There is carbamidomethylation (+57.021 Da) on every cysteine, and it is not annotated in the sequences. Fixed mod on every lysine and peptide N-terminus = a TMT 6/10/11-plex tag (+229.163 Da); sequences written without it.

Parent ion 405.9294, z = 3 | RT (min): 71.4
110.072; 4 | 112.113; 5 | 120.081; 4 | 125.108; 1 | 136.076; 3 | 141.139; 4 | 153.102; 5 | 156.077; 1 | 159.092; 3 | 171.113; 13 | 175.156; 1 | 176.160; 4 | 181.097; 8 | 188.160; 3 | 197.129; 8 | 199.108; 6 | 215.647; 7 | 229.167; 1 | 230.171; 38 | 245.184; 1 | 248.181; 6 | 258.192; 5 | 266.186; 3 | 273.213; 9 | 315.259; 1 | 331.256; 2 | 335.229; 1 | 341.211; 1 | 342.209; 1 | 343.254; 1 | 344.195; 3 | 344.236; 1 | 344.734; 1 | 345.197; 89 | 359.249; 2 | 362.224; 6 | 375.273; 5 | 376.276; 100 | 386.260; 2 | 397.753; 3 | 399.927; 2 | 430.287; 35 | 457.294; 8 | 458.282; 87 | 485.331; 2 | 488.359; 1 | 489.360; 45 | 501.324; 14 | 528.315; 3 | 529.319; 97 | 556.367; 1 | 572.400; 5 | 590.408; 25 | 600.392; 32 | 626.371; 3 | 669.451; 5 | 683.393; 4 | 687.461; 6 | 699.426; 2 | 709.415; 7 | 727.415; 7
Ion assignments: [(376.276, "y1"), (489.360, "y2"), (245.184, "y2 2+"), (590.408, "y3"), (687.461, "y4"), (344.236, "y4 2+"), (345.197, "b1"), (458.282, "b2"), (529.319, "b3"), (626.371, "b4"), (727.415, "b5"), (359.249, "y1-NH3"), (572.400, "y3-H2O"), (669.451, "y4-H2O"), (335.229, "y4-H2O 2+"), (709.415, "b5-H2O"), (430.287, "a2"), (501.324, "a3"), (699.426, "a5"), (399.927, "precursor-H2O 3+"), (171.113, "int. PT-CO"), (181.097, "int. PT-H2O"), (199.108, "int. PT"), (230.171, "tag ion")]
Suggested sequence: DIAPTLK - very strong
Modifications: only the fixed ones; Elemental formula: C50[13C]8H100N10[15N]2O15; Theoretical neutral mass: 1214.7640 Da; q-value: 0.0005

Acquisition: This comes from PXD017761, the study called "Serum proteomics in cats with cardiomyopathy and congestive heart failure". The origin of the sample is Felis catus. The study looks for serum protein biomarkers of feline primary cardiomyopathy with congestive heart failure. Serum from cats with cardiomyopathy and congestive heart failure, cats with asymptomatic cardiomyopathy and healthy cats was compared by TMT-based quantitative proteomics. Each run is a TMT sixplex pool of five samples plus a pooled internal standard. Sample details: material: serum. The enzyme used for digestion was trypsin. Instrument | Q Exactive.